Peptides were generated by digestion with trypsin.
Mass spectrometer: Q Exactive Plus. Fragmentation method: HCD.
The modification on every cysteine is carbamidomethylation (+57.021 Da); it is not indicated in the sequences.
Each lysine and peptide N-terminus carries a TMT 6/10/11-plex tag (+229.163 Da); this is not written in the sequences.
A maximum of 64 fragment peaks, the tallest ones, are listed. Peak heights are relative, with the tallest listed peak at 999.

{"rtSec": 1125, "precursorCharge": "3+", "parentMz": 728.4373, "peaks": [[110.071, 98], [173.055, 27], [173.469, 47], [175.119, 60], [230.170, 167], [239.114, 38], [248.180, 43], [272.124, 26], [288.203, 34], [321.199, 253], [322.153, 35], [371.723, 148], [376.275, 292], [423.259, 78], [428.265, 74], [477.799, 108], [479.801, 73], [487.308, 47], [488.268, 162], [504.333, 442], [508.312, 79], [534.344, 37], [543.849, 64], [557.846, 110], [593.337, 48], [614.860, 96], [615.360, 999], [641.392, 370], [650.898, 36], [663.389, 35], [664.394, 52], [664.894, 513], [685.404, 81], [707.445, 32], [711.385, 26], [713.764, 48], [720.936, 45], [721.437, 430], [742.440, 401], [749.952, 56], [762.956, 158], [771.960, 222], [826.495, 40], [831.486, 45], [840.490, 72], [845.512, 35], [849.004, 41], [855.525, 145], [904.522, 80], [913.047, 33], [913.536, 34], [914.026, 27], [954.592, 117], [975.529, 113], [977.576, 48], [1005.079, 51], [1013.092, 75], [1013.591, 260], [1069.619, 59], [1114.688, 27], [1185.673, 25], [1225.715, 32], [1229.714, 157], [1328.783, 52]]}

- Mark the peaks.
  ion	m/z
immonium H	110.071
intact tag	230.170
internal-TH	239.114
internal-GVD	272.124
y3^2+	321.199
y4^2+	371.723
y1	376.275
b3^2+	423.259
y5^2+	428.265
y6^2+	477.799
b4^2+	479.801
y2-17	487.308
y2	504.333
b5^2+	508.312
b6^2+	557.846
b7^2+	615.360
y3	641.392
b8^2+	664.894
b9^2+	721.437
y4	742.440
b10-18^2+	762.956
b10^2+	771.960
b11-18^2+	831.486
b11^2+	840.490
b3	845.512
y5	855.525
b12^2+	904.522
y12^2+	913.047
y6	954.592
y7	1069.619
b6	1114.688
y9	1225.715
b7	1229.714
b8	1328.783

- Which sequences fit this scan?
  EKELGVDVLTHQK, probability 99%